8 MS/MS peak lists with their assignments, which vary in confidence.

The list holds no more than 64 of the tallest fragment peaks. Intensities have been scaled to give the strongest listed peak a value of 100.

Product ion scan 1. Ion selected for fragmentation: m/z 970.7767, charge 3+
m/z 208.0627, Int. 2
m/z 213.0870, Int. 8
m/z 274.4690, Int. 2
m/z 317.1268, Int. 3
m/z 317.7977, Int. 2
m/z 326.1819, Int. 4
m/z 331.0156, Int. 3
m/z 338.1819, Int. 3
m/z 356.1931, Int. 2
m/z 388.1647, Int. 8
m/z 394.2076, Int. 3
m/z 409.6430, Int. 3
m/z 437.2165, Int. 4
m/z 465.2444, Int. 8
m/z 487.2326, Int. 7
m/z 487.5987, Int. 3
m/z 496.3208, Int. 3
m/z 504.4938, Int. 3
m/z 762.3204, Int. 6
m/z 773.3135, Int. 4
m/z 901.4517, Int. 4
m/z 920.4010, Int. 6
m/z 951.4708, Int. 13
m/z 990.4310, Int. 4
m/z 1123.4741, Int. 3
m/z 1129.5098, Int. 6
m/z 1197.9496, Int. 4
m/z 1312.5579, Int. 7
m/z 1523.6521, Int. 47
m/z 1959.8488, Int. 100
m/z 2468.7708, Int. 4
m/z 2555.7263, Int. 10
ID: MGQAVPAPAGAPPGGQPDYSAAW[+31.9898]AEYYR (0.35)
Measured neutral mass: 2909.308 Da
Assigned peaks:
m/z 1959.8488: y17
m/z 1523.6521: y12
m/z 951.4708: b11
m/z 388.1647: b4
m/z 465.2444: internal-PAPAGA
m/z 213.0870: internal-PD
m/z 487.2326: b5
m/z 762.3204: y12^2+
m/z 990.4310: y7
m/z 437.2165: internal-PPGGQ
m/z 317.1268: b3
m/z 394.2076: internal-PAPAG
m/z 338.1819: y2
m/z 356.1931: internal-GQAV

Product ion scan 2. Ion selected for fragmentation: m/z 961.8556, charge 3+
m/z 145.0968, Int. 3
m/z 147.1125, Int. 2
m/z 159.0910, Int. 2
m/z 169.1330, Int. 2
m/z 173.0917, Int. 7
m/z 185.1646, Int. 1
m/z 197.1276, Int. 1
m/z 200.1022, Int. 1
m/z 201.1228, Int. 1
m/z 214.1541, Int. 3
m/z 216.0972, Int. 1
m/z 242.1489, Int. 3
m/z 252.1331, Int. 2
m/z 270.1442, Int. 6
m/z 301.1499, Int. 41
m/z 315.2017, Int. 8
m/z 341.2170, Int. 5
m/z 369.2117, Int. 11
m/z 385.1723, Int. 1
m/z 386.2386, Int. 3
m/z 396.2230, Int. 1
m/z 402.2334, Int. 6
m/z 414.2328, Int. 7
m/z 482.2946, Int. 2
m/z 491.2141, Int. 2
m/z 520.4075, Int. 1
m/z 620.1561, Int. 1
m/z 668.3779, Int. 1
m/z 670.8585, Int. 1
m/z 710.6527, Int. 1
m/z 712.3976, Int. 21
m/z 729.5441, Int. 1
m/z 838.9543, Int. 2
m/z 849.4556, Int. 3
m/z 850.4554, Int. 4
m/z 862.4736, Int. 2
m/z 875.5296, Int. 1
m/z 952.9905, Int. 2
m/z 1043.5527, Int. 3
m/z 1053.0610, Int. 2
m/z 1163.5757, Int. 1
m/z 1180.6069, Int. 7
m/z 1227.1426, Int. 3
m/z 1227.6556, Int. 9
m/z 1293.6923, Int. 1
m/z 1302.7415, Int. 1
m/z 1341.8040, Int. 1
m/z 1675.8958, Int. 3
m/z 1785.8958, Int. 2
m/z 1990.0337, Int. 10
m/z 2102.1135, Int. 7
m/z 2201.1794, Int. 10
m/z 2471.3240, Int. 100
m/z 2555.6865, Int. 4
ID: TAQLPTAVLWQNGPLLW[+31.9898]IHPNVSPAK (0.40)
Measured neutral mass: 2882.545 Da
Assigned peaks:
m/z 301.1499: b3
m/z 712.3976: y7
m/z 369.2117: internal-PTAV
m/z 2201.1794: y19
m/z 315.2017: y3
m/z 414.2328: b4
m/z 2102.1135: y18
m/z 173.0917: b2
m/z 1180.6069: y10
m/z 270.1442: internal-PTA
m/z 402.2334: y4
m/z 242.1489: y5-H2O^2+
m/z 386.2386: a4
m/z 849.4556: y8
m/z 145.0968: a2
m/z 1227.1426: y22-NH3^2+
m/z 159.0910: W immonium
m/z 482.2946: internal-PTAVL
m/z 252.1331: internal-PTA-H2O
m/z 147.1125: y1
m/z 1163.5757: y10-NH3
m/z 1293.6923: y11
m/z 200.1022: internal-AQ
m/z 668.3779: internal-PTAVLW
m/z 201.1228: y2-NH3
m/z 396.2230: b4-H2O

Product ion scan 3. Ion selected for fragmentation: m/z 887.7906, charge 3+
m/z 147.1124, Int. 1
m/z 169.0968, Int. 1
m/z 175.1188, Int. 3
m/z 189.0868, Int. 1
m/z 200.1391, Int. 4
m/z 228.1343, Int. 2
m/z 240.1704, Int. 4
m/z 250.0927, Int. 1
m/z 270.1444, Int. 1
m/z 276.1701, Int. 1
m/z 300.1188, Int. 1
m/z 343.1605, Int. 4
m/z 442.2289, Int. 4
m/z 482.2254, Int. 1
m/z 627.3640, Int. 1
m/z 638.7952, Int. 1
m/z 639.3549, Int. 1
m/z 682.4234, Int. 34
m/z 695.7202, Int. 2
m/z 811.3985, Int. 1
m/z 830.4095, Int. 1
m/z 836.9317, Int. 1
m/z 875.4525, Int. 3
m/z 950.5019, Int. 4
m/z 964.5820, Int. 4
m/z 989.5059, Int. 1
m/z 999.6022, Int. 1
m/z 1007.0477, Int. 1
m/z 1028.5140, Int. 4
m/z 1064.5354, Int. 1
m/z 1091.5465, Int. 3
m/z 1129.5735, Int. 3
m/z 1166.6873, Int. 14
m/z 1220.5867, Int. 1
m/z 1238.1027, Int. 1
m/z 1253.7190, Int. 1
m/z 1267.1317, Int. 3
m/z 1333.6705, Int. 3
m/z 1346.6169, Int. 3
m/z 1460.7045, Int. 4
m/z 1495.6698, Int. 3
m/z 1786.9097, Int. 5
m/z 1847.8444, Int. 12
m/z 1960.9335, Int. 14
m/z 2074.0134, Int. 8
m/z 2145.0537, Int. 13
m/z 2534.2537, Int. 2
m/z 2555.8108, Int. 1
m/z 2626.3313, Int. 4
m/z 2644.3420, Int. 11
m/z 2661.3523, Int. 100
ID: KFEEDIINSMSNSPATSKPPVTLR (0.90)
Modified residues: none
Molecular formula: C115H189N31O39S
Theoretical neutral mass: 2660.3480 Da
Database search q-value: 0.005
Measured neutral mass: 2660.350 Da
Cleavage: one end was not made by the enzyme
Assigned peaks:
m/z 2661.3523: parent
m/z 682.4234: y6
m/z 1166.6873: y11
m/z 1786.9097: y17
m/z 950.5019: y18^2+
m/z 1495.6698: b13
m/z 175.1188: y1
m/z 875.4525: b7
m/z 1267.1317: y23^2+
m/z 627.3640: y12^2+
m/z 638.7952: b11-H2O^2+
m/z 1007.0477: y19^2+
m/z 276.1701: b2
m/z 1253.7190: y12
m/z 270.1444: internal-PAT
m/z 836.9317: y16^2+

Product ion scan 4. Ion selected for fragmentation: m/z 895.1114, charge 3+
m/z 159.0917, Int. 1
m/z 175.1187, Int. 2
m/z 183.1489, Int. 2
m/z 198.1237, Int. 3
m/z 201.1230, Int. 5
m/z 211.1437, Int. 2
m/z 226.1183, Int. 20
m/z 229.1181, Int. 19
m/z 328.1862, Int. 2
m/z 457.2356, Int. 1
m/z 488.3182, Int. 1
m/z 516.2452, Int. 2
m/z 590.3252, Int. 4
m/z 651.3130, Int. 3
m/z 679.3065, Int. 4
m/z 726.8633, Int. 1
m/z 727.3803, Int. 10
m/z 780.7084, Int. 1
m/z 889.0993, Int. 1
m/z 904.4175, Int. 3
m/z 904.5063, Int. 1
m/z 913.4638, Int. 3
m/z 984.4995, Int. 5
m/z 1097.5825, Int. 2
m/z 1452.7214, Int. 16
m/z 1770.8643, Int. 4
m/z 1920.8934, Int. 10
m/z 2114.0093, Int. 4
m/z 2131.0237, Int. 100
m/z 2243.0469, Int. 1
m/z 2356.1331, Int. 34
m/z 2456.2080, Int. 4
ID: VEVPQPLSW[+31.9898]YPEELAWHTNLSR (0.85)
Modified residues: dioxidation on W9
Molecular formula: C123H179N31O37
Theoretical neutral mass: 2682.3078 Da
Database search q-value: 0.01
Measured neutral mass: 2682.312 Da
Assigned peaks:
m/z 2131.0237: y17
m/z 2356.1331: y19
m/z 226.1183: internal-PQ
m/z 229.1181: b2
m/z 1452.7214: y12
m/z 727.3803: y6
m/z 1920.8934: y15
m/z 201.1230: a2
m/z 984.4995: y8
m/z 590.3252: y5
m/z 1770.8643: b15
m/z 679.3065: internal-PLSW[+31.9898]Y
m/z 2114.0093: y17-NH3
m/z 198.1237: internal-PQ-CO
m/z 913.4638: y7
m/z 1097.5825: y9
m/z 175.1187: y1
m/z 328.1862: b3
m/z 516.2452: internal-PLSW[+31.9898]
m/z 183.1489: internal-PL-CO
m/z 211.1437: internal-PL
m/z 159.0917: W immonium
m/z 726.8633: y12^2+
m/z 457.2356: y7^2+
m/z 889.0993: parent-H2O^3+

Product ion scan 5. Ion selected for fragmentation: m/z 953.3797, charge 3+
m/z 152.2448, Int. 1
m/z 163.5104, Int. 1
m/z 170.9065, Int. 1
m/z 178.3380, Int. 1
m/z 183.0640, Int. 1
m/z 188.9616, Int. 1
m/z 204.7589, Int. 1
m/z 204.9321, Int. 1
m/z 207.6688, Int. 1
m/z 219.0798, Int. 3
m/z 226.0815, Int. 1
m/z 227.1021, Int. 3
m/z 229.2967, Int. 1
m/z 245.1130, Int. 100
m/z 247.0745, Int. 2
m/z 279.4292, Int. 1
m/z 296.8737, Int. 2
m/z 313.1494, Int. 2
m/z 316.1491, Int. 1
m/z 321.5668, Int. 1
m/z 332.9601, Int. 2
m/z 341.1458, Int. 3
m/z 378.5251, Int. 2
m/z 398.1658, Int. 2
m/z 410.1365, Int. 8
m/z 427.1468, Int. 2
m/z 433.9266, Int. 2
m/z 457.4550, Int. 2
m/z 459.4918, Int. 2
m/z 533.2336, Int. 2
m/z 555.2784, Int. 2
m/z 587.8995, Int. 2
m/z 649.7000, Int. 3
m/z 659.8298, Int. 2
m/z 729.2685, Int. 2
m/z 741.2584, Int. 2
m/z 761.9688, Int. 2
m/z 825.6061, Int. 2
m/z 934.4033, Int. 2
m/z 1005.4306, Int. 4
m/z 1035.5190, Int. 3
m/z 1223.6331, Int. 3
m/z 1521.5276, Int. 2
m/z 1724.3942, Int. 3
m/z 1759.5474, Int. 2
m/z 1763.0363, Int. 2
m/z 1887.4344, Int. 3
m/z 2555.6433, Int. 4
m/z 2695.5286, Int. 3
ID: DMYMEAEGGDGYMAPENGYLM[+15.9949]EAAPE isolated at M+1 (0.45); alternatively DMYMEAEGGDGYMAPEN[+0.9840]GYLM[+15.9949]EAAPE (0.10)
Measured neutral mass: 2857.117 Da (M+1 peak)
Assigned peaks, taking the likeliest candidate:
m/z 245.1130: y2
m/z 410.1365: b3
m/z 227.1021: y2-H2O
m/z 219.0798: a2
m/z 341.1458: internal-PEN
m/z 1521.5276: b14
m/z 741.2584: b6
m/z 398.1658: internal-PENG
m/z 247.0745: b2
m/z 316.1491: y3

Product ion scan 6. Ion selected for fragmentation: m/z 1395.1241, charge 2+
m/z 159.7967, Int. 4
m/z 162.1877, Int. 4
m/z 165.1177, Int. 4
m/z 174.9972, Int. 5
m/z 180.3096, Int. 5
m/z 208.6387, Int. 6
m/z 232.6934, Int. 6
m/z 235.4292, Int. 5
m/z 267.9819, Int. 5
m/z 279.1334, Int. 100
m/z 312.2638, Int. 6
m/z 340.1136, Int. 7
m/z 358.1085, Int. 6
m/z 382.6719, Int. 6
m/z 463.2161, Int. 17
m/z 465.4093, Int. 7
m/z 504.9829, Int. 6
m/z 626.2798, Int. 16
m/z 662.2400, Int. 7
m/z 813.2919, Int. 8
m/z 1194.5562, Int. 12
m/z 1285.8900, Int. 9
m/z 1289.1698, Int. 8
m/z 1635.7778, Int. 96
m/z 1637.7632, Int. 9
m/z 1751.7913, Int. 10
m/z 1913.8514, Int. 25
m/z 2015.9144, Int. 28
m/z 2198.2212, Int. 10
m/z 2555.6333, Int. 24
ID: DGEAGMTLTYDPTTAALHNGFYPSPY (0.90)
Modified residues: none
Molecular formula: C125H177N29O42S
Theoretical neutral mass: 2788.2327 Da
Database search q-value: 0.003
Measured neutral mass: 2788.234 Da
Cleavage: one end was not made by the enzyme
Assigned peaks:
m/z 279.1334: y2
m/z 1635.7778: y15
m/z 1913.8514: y17
m/z 463.2161: y4
m/z 626.2798: y5
m/z 1194.5562: y10
m/z 662.2400: b7

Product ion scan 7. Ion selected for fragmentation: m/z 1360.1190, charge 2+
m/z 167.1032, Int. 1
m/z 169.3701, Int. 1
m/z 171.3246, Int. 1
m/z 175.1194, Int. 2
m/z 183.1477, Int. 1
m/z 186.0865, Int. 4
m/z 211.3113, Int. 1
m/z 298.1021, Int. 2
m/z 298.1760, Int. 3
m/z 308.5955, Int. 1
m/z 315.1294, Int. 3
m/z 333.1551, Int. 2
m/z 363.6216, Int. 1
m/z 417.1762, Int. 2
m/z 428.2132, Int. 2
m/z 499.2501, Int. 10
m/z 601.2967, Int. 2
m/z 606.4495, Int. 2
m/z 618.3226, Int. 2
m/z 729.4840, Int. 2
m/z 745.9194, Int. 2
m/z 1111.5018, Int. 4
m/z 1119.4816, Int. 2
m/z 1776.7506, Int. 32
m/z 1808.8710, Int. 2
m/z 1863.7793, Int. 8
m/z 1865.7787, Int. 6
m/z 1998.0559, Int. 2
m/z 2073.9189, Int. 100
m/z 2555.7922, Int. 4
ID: GQELAFPLSPDW[+31.9898]QVDYESYTWR (0.35)
Measured neutral mass: 2718.223 Da
Assigned peaks:
m/z 2073.9189: y16
m/z 1776.7506: y13
m/z 499.2501: b5
m/z 1863.7793: y14
m/z 186.0865: b2
m/z 315.1294: b3
m/z 298.1760: internal-PLS
m/z 298.1021: b3-NH3
m/z 1119.4816: y8
m/z 175.1194: y1
m/z 428.2132: b4

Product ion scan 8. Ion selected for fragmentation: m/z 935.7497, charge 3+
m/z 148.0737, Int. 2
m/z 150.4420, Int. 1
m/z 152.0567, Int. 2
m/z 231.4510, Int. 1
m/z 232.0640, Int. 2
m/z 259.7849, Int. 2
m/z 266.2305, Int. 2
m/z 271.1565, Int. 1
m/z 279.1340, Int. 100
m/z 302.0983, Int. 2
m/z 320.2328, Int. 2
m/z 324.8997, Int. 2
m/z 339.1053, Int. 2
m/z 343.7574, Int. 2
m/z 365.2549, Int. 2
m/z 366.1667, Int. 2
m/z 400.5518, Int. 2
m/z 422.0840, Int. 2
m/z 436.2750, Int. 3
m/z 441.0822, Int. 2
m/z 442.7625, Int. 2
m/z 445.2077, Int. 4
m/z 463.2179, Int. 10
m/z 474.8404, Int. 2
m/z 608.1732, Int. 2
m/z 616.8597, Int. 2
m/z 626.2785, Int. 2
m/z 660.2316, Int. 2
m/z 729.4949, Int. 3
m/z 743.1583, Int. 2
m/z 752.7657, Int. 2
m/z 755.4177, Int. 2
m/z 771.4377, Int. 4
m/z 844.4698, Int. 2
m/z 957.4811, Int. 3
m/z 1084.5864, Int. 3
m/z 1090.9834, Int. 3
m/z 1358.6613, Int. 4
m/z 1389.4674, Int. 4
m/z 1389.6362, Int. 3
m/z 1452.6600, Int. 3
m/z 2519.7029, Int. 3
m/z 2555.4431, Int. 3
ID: DGEAGM[+15.9949]TLTYDPTTAALHNGFYPSPY (0.60)
Measured neutral mass: 2804.227 Da
Assigned peaks:
m/z 279.1340: y2
m/z 463.2179: y4
m/z 445.2077: y4-H2O
m/z 626.2785: y5
m/z 366.1667: y3
m/z 302.0983: b3
m/z 660.2316: b7-H2O

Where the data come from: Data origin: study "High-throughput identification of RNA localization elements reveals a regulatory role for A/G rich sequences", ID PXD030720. The sample comes from Mus musculus. Protease: trypsin. For these measurements the instrument was Q Exactive HF. These are deconvoluted peaks, so an ion of higher charge, the precursor included, can appear at its 1+ m/z.